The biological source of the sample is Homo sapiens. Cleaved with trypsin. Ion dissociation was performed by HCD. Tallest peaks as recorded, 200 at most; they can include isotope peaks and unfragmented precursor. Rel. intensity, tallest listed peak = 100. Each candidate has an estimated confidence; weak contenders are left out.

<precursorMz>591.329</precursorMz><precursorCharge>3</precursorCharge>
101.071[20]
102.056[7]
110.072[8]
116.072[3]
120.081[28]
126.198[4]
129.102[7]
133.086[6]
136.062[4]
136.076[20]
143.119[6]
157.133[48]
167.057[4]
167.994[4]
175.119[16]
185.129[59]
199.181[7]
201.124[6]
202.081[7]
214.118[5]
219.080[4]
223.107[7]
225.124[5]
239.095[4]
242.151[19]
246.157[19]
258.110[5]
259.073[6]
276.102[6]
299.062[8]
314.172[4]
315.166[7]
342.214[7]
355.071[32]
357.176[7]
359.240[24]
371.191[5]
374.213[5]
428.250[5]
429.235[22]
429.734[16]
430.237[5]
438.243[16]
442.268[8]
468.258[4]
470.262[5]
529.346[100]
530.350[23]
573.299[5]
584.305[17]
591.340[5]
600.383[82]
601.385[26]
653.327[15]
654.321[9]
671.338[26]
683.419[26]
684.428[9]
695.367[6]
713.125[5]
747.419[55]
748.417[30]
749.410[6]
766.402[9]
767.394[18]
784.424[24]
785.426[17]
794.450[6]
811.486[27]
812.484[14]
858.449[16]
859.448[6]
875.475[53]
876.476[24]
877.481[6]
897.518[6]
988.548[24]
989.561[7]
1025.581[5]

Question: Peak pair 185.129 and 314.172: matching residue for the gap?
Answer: The gap comes to 129.043. The residue that fits is glutamate (E), residue mass 129.043.

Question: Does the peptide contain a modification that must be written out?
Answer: Yes: oxidation on M11.

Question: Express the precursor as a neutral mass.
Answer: With 1.00728 as the proton mass, (m/z − 1.00728) × 3 = 1770.965 Da.

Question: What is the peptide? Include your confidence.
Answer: IAEGVNSLLQM(ox)AGLLAR - 99%

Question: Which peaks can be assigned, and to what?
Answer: imm Q 101.071, imm E 102.056, a2+ 157.133, y1+ 175.119, b2+ 185.129, int SL 201.124, int NS 202.081, int VN 214.118, int M(ox)A 219.080, int LQ 242.151, y2+ 246.157, int AEG 258.110, int QM(ox) 276.102, b3+ 314.172, int NSL 315.166, y3-NH3+ 342.214, int AEGV 357.176, y3+ 359.240, b4+ 371.191, y7++ 374.213, int NSLL 428.250, y8++ 438.243, a5+ 442.268, b5+ 470.262, y5+ 529.346, y5+ iso1 530.350, b6+ 584.305, y6+ 600.383, y6+ iso1 601.385, b7-H2O+ 653.327, b7+ 671.338, y7-CH4SO+ 683.419, y7-CH4SO+ iso1 684.428, y7+ 747.419, y7+ iso1 748.417, b8-NH3+ 767.394, b8+ 784.424, b8+ iso1 785.426, y8-NH3+ 858.449, y8-NH3+ iso1 859.448, y8+ 875.475, y8+ iso1 876.476, y8+ iso2 877.481

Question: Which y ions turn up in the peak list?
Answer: y1, y2, y3, y5, y6, y7 and y8.

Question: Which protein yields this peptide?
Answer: Replication factor C subunit 2 (RFC2, P35250), residues 327 to 343.